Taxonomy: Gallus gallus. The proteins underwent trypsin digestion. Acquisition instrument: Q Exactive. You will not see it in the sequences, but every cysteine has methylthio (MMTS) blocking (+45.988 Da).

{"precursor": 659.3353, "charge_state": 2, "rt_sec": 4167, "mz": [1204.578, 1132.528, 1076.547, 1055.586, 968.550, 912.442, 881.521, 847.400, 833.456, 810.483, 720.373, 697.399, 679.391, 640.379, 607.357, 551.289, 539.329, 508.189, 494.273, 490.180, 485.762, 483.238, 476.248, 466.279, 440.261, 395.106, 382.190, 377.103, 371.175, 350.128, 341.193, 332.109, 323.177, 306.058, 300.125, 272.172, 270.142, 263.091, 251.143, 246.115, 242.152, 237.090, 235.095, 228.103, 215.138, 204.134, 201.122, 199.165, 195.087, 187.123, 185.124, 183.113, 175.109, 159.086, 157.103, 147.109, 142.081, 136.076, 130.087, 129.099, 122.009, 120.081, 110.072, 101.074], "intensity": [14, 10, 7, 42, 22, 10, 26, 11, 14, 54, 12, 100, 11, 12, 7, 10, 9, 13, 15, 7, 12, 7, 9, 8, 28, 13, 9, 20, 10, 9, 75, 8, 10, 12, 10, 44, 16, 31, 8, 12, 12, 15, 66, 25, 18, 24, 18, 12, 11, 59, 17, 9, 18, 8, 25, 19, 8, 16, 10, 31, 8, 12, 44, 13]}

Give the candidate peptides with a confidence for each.
1. LCSSAIGTVVHGK (confident, 99%)

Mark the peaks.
{"110.072": "immonium H", "130.087": "y1-NH3", "183.113": "TV-H2O internal", "195.087": "HG internal", "201.122": "TV internal", "204.134": "y2", "235.095": "a2", "242.152": "AIG internal", "263.091": "b2", "332.109": "b3-H2O", "341.193": "y3", "395.106": "CSSA internal", "440.261": "y4", "490.180": "b5-H2O", "508.189": "b5", "539.329": "y5", "640.379": "y6", "679.391": "y7-H2O", "697.399": "y7", "810.483": "y8", "881.521": "y9", "968.550": "y10", "1055.586": "y11", "1204.578": "y12"}
Another precursor seems to contribute: TIMHLMINNTK, 2+, precursor 658.35. Ions: b2 215.138, y4 476.248, b4 483.238, y6 720.373, y7 833.456